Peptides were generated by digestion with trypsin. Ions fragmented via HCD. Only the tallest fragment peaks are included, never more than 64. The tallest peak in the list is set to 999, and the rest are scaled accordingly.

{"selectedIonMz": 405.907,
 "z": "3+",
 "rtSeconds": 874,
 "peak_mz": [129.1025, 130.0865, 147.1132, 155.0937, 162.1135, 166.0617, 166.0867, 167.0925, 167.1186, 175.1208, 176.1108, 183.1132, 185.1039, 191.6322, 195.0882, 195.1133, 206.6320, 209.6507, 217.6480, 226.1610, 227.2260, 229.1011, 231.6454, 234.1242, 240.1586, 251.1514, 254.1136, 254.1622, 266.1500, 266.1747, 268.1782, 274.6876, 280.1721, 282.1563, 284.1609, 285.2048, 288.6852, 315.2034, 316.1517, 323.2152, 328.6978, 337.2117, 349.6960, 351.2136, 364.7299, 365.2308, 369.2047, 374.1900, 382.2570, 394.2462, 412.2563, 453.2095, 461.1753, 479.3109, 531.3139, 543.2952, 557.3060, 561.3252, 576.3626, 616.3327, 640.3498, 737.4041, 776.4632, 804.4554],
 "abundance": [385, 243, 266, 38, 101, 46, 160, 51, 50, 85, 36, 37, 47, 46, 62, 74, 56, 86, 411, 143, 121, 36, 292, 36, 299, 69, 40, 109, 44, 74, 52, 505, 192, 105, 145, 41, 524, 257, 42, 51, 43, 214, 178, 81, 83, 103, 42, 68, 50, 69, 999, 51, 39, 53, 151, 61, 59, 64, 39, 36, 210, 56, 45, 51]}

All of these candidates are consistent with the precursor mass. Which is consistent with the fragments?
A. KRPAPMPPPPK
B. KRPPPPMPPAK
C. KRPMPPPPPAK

B = KRPPPPMPPAK. Match counts for b and y ions: 4 for A, 17 for B and 8 for C.

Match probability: 99%
Ions assigned: {"129.1025": "y1-H2O+", "130.0865": "y1-NH3+", "147.1132": "y1+", "167.1186": "internal-PP-CO", "191.6322": "b3++", "195.1133": "internal-PP", "206.6320": "y4++", "229.1011": "internal-PM", "231.6454": "b4-NH3++", "240.1586": "b4++", "254.1622": "internal-RP", "266.1500": "internal-PPA", "268.1782": "b2-NH3+", "280.1721": "b5-NH3++", "285.2048": "b2+", "288.6852": "b5++", "315.2034": "y3+", "328.6978": "b6-NH3++", "337.2117": "b6++", "351.2136": "internal-RPP", "365.2308": "b3-NH3+", "369.2047": "y7++", "382.2570": "b3+", "394.2462": "y4-H2O+", "412.2563": "y4+", "479.3109": "b4+", "543.2952": "y5+", "576.3626": "b5+", "640.3498": "y6+", "737.4041": "y7+", "776.4632": "a7+", "804.4554": "b7+"}